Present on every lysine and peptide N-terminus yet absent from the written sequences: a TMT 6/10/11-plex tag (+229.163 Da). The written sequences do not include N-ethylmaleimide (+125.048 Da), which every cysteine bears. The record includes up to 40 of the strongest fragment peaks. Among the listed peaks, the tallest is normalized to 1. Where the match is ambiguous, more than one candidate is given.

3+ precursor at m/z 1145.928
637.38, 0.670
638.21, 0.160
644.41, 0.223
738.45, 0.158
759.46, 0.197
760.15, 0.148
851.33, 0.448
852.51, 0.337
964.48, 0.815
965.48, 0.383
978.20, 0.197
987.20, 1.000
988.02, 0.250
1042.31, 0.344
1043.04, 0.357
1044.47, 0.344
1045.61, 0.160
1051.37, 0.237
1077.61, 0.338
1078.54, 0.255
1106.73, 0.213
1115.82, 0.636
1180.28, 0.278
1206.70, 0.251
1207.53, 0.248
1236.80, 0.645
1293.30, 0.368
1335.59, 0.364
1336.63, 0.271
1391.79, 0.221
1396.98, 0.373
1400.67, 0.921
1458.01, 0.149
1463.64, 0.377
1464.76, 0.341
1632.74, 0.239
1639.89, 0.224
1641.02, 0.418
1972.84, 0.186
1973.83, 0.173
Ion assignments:
637.38,b_3+
638.21,b_3+ M+1
644.41,y_4+
759.46,y_11++
851.33,b_5+
964.48,b_6+
965.48,b_6+ M+1
978.20,y_16-H2O++
987.20,y_16++
1044.47,y_7+
1045.61,y_7+ M+1
1051.37,y_17++
1077.61,b_7+
1078.54,b_7+ M+1
1106.73,y_18-H2O++
1115.82,y_18++
1180.28,y_19++
1206.70,b_8+
1236.80,y_20++
1293.30,y_21++
1335.59,b_9+
1336.63,b_9+ M+1
1396.98,b_22++
1400.67,y_23++
1458.01,y_24++
1463.64,b_10+
1464.76,b_10+ M+1
1972.84,y_16+
1973.83,y_16+ M+1
Match: YEDTLLLEEQPTAGENEMVIMRPGNK
How sure: high, 99%
Mods: only the fixed ones; Share of listed intensity explained: 79%; Backbone bonds with an ion: 11 of 25; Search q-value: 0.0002; Protein match: Thioredoxin-interacting protein (Txnip, Q8BG60); Protein's organism: Mus musculus; Stretches of unproven order: Y1-E2, T4-L5, P11-E15, N16-V19, I20-R22, P23-K26

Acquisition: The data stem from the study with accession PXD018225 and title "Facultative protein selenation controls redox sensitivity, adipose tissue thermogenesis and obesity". The sample derives from Mus musculus. Peptides were generated by digestion with trypsin. Fragmentation by CID; spectra measured on LTQ Orbitrap Velos. Fragment masses are of low resolution, good to about 0.5 m/z.